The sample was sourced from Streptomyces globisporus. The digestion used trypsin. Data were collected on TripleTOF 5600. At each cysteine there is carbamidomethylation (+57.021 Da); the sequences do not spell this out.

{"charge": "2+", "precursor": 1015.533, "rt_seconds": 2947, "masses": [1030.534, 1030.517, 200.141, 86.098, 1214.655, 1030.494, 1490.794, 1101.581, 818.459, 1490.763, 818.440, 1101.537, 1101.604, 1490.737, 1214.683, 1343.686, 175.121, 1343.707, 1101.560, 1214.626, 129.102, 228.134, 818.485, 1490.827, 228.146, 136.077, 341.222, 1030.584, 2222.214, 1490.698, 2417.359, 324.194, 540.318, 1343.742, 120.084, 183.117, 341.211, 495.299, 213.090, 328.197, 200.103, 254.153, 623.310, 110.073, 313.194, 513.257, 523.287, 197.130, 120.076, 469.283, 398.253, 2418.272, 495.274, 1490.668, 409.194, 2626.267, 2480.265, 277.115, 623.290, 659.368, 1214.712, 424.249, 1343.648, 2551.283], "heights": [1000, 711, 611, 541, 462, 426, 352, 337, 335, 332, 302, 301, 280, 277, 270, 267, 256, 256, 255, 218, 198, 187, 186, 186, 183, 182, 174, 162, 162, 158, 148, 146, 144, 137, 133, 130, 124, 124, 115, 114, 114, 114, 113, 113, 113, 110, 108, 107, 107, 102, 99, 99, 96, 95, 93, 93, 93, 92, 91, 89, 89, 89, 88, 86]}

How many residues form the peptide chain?
Its length is 19 residues.

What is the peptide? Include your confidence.
  NLLGAAFELAPDLTMQAVR 99%

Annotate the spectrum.
175.121	y1
818.459	y7
1030.534	y9
1101.581	y10
1214.655	y11
1343.707	y12
1490.763	y13
228.134	b2
341.222	b3
469.283	b5
540.318	b6
328.197	y3-NH3
324.194	b3-NH3
523.287	b6-NH3
200.141	a2
200.103	internal GAA
86.098	immonium L/I
120.084	immonium F

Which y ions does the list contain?
y1, y7, y9, y10, y11, y12 and y13.

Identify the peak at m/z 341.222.
That's b3 at m/z 341.222, in other words the first 3 residues (NLL), charge 1+.